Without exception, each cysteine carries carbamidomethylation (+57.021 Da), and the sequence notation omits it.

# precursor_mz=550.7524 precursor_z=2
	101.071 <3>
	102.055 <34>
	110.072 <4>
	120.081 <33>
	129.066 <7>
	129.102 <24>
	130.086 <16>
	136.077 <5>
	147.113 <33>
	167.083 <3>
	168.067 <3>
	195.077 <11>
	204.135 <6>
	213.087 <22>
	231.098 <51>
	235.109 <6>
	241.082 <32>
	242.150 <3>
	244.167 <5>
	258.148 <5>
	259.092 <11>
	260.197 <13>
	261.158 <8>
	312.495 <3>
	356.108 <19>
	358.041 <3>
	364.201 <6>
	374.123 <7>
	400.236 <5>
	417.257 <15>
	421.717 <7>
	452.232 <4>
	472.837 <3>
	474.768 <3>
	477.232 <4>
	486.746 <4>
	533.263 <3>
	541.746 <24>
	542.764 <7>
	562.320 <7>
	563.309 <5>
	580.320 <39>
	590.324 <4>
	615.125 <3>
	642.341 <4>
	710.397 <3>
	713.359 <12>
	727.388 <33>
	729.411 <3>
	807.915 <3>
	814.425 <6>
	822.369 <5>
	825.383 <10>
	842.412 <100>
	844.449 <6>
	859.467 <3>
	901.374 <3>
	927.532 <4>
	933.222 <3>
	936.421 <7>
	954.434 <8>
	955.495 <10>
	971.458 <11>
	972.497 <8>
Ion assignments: a(1) = 102.055, imm. F = 120.081, y(1)-H2O = 129.102, y(1)-NH3 = 130.086, imm. Y = 136.077, y(1) = 147.113, y(2) = 204.135, a(2) = 231.098, b(2)-H2O = 241.082, b(2) = 259.092, y(3) = 261.158, b(3)-H2O = 356.108, y(6)^2+ = 364.201, b(3) = 374.123, y(4)-NH3 = 400.236, y(4) = 417.257, y(7)^2+ = 421.717, y(8)-H2O^2+ = 477.232, prec-H2O^2+ = 541.746, y(5) = 580.320, y(6) = 727.388, y(7)-NH3 = 825.383, y(7) = 842.412, y(8)-NH3 = 954.434, y(8) = 971.458
Best candidate: EEDFYRGGK, probability 0.99
Modifications: none; Formula: C48H69N13O17; Bonds covered: 8 of 8; Source protein: Sterile alpha motif domain-containing protein 9 (SAMD9, Q5K651); Species: Homo sapiens; Measured neutral mass: 1099.490 Da; Stretches of unproven order: none

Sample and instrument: Derived from Homo sapiens. The protein sample was treated with trypsin for digestion. Which fragmentation method? HCD.